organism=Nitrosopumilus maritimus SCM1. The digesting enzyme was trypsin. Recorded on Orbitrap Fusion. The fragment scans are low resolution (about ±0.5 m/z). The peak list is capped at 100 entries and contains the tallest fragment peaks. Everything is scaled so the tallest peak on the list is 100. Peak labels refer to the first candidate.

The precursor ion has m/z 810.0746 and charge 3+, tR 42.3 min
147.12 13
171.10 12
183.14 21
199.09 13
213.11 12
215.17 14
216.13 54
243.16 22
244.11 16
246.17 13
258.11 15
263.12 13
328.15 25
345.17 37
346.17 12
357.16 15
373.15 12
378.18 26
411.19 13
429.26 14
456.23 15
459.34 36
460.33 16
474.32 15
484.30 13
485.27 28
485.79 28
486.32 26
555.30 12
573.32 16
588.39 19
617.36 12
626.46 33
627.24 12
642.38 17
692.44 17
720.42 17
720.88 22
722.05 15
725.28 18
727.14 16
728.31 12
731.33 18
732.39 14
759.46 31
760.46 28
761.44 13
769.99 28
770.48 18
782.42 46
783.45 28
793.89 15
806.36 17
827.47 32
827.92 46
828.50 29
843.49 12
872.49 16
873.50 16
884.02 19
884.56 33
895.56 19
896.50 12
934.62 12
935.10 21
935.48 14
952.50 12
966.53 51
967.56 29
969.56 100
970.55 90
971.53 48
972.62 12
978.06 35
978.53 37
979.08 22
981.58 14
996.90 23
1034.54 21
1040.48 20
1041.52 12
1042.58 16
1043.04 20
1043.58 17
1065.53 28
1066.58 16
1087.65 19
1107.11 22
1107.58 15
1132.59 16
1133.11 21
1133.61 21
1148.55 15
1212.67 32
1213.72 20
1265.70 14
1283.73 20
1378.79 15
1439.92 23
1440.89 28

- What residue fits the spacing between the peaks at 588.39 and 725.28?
  A gap of 136.89 fits histidine (H), residue mass 137.06.

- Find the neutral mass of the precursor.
  The calculation (m/z − 1.00728) × 3 returns 2427.202 Da.

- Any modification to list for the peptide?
  Nope.

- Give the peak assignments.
  y1 +K at 147.12, y4 +PNT at 459.34, y5 +E at 588.39, y6 +H at 725.28, y7 +G at 782.42, y8 +I at 895.56, y9 +A at 966.53, y10 +V at 1065.53, y11 +F at 1212.67, y14 +GGL at 1439.92, y14^2+ at 720.88, y15^2+ +V at 769.99, y16^2+ +D at 827.92, y17^2+ +L at 884.02, y18^2+ +T at 934.62, y19^2+ +S at 978.06, y20^2+ +E at 1042.58, y21^2+ +E at 1107.11, b2 +TN at 216.13, b3 +E at 345.17, b2-NH3 at 199.09, b3-NH3 at 328.15, b4-H2O at 456.23, b17-H2O^2+ at 843.49, b22-H2O^2+ at 1132.59, y7 iso1 at 783.45, y8 iso1 at 896.50, y9 iso1 at 967.56, y10 iso1 at 1066.58, y11 iso1 at 1213.72

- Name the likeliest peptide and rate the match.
  TNEESTLDVGGLFVAIGHEPNTK
ID confidence: 99%
Other possibilities: -

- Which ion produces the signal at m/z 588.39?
  Ion: y5. m/z: 588.39. Corresponds to the last 5 residues (EPNTK), charge 1+.